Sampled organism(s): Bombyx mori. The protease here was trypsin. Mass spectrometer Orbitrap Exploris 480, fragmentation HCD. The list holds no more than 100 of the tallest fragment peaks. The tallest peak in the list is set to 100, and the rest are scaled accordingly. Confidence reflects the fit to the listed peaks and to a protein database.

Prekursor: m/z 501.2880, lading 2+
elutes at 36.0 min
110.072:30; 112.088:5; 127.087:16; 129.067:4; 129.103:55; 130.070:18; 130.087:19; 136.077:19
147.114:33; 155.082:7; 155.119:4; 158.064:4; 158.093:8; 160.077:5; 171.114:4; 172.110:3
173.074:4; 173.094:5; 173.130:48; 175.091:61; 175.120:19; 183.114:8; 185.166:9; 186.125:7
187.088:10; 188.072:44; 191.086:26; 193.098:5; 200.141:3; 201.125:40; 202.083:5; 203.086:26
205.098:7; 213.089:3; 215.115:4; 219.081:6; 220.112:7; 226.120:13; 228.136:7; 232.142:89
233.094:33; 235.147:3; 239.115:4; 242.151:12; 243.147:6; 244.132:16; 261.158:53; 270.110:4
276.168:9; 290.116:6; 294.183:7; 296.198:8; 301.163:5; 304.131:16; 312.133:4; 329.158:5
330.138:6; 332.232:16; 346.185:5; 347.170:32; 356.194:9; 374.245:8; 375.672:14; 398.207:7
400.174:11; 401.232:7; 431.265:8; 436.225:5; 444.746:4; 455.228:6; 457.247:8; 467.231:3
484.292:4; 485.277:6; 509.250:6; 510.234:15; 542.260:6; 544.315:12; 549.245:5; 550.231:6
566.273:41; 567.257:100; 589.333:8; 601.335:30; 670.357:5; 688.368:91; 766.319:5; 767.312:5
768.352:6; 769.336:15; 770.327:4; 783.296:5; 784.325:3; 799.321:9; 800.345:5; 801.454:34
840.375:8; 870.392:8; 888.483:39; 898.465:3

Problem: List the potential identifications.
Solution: {"LSISGPDGKK": 0.99}

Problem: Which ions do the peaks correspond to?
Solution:
147.114 → y1 +K
332.232 → y3 +GK
544.315 → y5 +PD
601.335 → y6 +G
688.368 → y7 +S
801.454 → y8 +I
401.232 → y8^2
888.483 → y9 +S
444.746 → y9^2
201.125 → b2 +LS
129.103 → y1-H2O
130.087 → y1-NH3
670.357 → y7-H2O
183.114 → b2-H2O
296.198 → b3-H2O
173.130 → a2
270.110 → internal GPD
398.207 → internal PDGK

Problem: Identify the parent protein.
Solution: Apolipophorins (A0A8R2AHC4), residues 90 to 99 (not unique: other genes encoding it, 2).

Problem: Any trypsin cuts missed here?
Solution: 1, located after K9.

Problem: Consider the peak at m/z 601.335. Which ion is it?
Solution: At m/z 601.335: y6, corresponding to the last 6 residues (GPDGKK), charge 1+.

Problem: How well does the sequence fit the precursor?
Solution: The error is +6.1 ppm relative to the theoretical m/z of 501.2849.